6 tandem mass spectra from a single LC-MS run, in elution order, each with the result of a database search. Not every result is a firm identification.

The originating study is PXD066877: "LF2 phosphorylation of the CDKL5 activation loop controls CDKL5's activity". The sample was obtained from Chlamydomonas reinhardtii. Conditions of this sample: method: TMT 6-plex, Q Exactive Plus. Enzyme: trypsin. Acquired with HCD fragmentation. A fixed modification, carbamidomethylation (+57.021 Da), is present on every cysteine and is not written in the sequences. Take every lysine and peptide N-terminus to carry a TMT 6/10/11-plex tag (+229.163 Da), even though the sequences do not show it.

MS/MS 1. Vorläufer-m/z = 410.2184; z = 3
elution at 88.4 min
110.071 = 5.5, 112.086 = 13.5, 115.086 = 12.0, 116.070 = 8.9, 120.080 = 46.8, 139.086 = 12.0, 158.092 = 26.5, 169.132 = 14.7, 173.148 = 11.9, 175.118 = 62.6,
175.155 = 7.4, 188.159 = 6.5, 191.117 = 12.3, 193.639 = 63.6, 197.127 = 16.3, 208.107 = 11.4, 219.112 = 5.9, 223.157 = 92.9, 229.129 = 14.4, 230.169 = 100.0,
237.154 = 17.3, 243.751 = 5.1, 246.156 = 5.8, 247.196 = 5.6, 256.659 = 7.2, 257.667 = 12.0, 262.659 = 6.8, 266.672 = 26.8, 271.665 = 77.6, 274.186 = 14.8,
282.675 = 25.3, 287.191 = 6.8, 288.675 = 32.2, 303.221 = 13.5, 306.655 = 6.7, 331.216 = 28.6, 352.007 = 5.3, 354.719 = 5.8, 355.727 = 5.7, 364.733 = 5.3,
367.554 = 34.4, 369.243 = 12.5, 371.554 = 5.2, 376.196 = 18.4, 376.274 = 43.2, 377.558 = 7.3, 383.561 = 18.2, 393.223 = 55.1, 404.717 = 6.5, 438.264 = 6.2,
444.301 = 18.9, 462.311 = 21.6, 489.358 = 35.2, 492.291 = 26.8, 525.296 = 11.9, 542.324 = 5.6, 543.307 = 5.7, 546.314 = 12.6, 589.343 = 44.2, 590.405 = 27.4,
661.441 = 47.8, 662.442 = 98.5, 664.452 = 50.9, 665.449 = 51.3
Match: RSS[Phospho]PVFAR
Match probability: 0.95
Next best: n/a
Calculated monoisotopic mass: 1227.6328 Da | Explained intensity: 38% | Backbone bonds with an ion: 7 of 7 | Measured neutral mass: 1227.633 Da
Assignments:
immonium R-NH3: 112.086
immonium F: 120.080
y1-NH3: 158.092
y1: 175.118
b1²⁺: 193.639
y2-NH3: 229.129
intact tag: 230.169
b2²⁺: 237.154
y2: 246.156
b3-H3PO4²⁺: 271.665
y3-NH3: 376.196
precursor-H3PO4³⁺: 377.558
y3: 393.223
y4: 492.291
b3-H3PO4: 542.324
y5: 589.343

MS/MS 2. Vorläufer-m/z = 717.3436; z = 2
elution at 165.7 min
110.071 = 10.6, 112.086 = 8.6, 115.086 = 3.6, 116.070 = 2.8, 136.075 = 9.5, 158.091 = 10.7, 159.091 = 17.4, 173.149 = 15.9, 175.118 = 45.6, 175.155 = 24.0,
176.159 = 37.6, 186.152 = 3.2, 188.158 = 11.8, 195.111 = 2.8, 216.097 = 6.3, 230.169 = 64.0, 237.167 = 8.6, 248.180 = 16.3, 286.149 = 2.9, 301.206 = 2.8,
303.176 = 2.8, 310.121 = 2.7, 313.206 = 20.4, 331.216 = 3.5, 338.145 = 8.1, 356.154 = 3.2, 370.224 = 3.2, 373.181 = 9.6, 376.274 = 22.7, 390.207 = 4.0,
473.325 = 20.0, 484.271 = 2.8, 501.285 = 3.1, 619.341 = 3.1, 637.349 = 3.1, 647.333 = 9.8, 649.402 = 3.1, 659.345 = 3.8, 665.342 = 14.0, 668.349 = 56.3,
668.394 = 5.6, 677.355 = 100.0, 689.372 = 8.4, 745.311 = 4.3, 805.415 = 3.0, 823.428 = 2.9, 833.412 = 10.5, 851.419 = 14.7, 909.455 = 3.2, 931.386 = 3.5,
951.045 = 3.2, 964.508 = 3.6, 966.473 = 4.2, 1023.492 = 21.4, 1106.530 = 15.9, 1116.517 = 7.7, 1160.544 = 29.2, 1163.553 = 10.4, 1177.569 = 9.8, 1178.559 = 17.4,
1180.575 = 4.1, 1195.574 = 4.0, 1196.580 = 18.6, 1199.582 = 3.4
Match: T[Phospho]GGGYWISQR
Match probability: 0.99
Next best: n/a
Calculated monoisotopic mass: 1432.6703 Da | Explained intensity: 37% | Backbone bonds with an ion: 8 of 9 | Measured neutral mass: 1432.673 Da
Assignments:
immonium R-NH3: 112.086
immonium Y: 136.075
y1-NH3: 158.091
immonium W: 159.091
y1: 175.118
intact tag: 230.169
y2-NH3: 286.149
y2: 303.176
b2-H3PO4: 370.224
y3-NH3: 373.181
y3: 390.207
b4-H3PO4: 484.271
b5-H3PO4: 647.333
precursor-H3PO4²⁺: 668.349
y5: 689.372
b5: 745.311
b6-H3PO4: 833.412
y7: 909.455
b6: 931.386
y8: 966.473
y9: 1023.492

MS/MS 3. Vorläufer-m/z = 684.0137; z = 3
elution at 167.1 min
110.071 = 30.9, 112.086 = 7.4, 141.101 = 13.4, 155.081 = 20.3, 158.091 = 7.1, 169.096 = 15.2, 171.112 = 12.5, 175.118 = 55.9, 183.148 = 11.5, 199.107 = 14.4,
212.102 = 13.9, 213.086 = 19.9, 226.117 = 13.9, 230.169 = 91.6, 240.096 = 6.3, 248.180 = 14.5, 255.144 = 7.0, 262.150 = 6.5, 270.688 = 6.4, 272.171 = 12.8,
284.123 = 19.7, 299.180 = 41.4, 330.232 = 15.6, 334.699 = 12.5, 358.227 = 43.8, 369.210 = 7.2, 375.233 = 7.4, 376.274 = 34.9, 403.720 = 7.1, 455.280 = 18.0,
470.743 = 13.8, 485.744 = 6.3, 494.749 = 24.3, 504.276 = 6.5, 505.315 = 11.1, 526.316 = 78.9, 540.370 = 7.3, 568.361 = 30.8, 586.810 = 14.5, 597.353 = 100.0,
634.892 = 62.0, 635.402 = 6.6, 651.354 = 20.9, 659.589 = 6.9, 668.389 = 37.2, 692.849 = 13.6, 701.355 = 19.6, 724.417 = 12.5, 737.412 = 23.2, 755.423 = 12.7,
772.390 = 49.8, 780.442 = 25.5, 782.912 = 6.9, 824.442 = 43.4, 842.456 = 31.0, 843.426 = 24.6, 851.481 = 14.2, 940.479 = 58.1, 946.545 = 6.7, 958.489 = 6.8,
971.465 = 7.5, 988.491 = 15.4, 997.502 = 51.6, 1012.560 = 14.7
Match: GPAAAASSLGPAAS[Phospho]QELSR
Match probability: 0.98
Next best: n/a
Calculated monoisotopic mass: 2049.0095 Da | Explained intensity: 59% | Backbone bonds with an ion: 11 of 18 | Measured neutral mass: 2049.019 Da
Assignments:
immonium R-NH3: 112.086
PA-CO internal: 141.101
GP internal: 155.081
y1-NH3: 158.091
PA internal: 169.096
LG internal: 171.112
y1: 175.118
GPA internal: 226.117
intact tag: 230.169
y2: 262.150
y3: 375.233
b3: 455.280
y9-H3PO4²⁺: 470.743
y4: 504.276
b4: 526.316
b5: 597.353
precursor-H3PO4³⁺: 651.354
b6: 668.389
y6-H3PO4: 701.355
b7-H2O: 737.412
b7: 755.423
y7-H3PO4: 772.390
b8-H2O: 824.442
b8: 842.456
y8-H3PO4: 843.426
y9-H3PO4: 940.479
y10-H3PO4: 997.502
b10: 1012.560

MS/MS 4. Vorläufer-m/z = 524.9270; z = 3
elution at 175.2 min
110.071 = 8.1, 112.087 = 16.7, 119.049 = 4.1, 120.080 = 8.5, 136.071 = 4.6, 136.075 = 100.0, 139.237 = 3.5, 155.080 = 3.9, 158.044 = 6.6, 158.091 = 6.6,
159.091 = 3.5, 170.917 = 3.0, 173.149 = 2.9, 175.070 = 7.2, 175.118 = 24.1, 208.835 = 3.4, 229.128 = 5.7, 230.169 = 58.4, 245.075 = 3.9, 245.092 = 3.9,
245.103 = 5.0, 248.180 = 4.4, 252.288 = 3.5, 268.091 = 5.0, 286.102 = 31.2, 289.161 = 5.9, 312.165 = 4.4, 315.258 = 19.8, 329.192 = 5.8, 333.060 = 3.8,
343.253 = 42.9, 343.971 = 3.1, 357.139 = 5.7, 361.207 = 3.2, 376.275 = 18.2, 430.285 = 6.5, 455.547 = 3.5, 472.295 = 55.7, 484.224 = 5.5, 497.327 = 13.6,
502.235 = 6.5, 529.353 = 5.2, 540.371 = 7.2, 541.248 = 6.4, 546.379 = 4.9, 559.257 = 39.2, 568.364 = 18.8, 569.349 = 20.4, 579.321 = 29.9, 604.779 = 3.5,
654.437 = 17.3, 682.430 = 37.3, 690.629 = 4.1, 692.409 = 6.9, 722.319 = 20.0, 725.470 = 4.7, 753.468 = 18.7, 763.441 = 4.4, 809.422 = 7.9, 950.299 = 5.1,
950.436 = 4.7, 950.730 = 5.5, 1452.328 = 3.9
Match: LEPLAYGGSS[Phospho]GGR
Match probability: 0.60
Next best: LEPLAYGGS[Phospho]SGGR 0.40
Same sequence; the site is what is uncertain.
Measured neutral mass: 1571.759 Da
Assignments under the best match:
immonium R-NH3: 112.087
immonium Y: 136.075
y1-NH3: 158.091
y1: 175.118
intact tag: 230.169
y3: 289.161
a1: 315.258
b1: 343.253
b2: 472.295
y6-H3PO4: 502.235
y7-H3PO4: 559.257
b3: 569.349
a4: 654.437
b4: 682.430
y8-H3PO4: 722.319
a5: 725.470
b5: 753.468

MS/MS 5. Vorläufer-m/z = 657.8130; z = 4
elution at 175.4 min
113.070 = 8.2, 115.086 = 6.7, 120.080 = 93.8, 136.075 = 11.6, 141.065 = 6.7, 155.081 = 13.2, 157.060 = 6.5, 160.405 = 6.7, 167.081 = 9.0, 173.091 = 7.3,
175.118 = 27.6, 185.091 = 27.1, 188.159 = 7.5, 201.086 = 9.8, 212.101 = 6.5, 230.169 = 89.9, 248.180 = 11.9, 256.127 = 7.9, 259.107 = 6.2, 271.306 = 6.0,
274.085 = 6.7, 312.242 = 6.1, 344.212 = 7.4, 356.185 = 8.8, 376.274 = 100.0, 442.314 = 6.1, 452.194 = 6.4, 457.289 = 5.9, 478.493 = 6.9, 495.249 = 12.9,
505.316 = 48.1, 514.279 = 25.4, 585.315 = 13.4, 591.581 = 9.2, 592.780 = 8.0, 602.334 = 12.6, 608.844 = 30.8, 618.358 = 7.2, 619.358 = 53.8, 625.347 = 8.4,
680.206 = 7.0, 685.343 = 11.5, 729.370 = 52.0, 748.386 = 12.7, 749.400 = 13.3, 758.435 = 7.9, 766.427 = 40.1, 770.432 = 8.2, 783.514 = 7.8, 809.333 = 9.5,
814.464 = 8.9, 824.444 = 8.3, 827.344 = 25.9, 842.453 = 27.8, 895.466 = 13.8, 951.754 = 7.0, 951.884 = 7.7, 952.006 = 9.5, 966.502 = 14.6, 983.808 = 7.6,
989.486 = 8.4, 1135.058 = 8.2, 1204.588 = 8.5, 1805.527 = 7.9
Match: NTS[Phospho]ASGLM[Oxidation]GSSATTAAEFNEK
Match probability: 0.50
Next best: NT[Phospho]SASGLM[Oxidation]GSSATTAAEFNEK 0.45
Same sequence; the site is what is uncertain.
Measured neutral mass: 2627.223 Da
Assignments under the best match:
immonium F: 120.080
AT-H2O internal: 155.081
AT internal: 173.091
AE internal: 201.086
intact tag: 230.169
b1: 344.212
y1: 376.274
y2: 505.316
b3-H3PO4: 514.279
b4-H3PO4: 585.315
y3-NH3: 602.334
y3: 619.358
b6-H3PO4: 729.370
y4-NH3: 749.400
y4: 766.427
b6-H2O: 809.333
b6: 827.344
b7-H3PO4: 842.453
y5: 895.466
y6: 966.502
b8-H3PO4: 989.486

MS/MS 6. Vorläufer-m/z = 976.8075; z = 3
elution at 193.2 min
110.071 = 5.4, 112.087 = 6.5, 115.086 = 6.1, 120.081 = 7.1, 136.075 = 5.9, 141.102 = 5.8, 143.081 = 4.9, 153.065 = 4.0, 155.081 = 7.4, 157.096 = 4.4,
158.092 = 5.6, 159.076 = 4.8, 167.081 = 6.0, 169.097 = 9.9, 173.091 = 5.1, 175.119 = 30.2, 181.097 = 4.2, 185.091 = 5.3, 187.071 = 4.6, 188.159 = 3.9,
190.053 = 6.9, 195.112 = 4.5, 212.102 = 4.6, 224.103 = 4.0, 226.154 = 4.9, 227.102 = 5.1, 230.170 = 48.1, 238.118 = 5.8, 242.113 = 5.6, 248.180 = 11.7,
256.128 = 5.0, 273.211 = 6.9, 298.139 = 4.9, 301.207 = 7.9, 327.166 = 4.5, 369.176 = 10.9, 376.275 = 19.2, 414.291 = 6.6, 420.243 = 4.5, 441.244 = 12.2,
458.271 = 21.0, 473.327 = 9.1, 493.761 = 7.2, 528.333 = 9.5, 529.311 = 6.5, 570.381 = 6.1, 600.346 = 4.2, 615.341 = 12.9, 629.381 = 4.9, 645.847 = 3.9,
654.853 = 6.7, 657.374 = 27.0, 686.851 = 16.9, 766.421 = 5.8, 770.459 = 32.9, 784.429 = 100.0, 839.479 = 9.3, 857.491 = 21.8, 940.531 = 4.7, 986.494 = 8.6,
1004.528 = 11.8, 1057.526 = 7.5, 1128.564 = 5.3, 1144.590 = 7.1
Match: ALNELSM[Oxidation]AS[Phospho]LDAASTAASDPSAAPSVR
Match probability: 0.80
Next best: ALNELS[Phospho]M[Oxidation]ASLDAASTAASDPSAAPSVR 0.05; something unlisted 0.15
Same sequence; the site is what is uncertain.
Measured neutral mass: 2927.401 Da
Assignments under the best match:
immonium R-NH3: 112.087
AA-CO internal: 115.086
AP-CO internal: 141.102
AA internal: 143.081
TA-H2O internal: 155.081
PS-CO internal: 157.096
y1-NH3: 158.092
AS internal: 159.076
PS-H2O internal: 167.081
AP internal: 169.097
TA internal: 173.091
y1: 175.119
PS internal: 185.091
DA internal: 187.071
intact tag: 230.170
PSA-H2O internal: 238.118
PSA internal: 256.128
a1: 273.211
b1: 301.207
PSAA internal: 327.166
b2: 414.291
y4-NH3: 441.244
y4: 458.271
b3: 528.333
y5: 529.311
y6: 600.346
a4: 629.381
b4: 657.374
y8-H2O: 766.421
b5: 770.459
y8: 784.429
b6-H2O: 839.479
b6: 857.491
b7-CH4SO: 940.531
y10: 986.494
b7: 1004.528
y11: 1057.526
y12: 1128.564
b9-H3PO4: 1144.590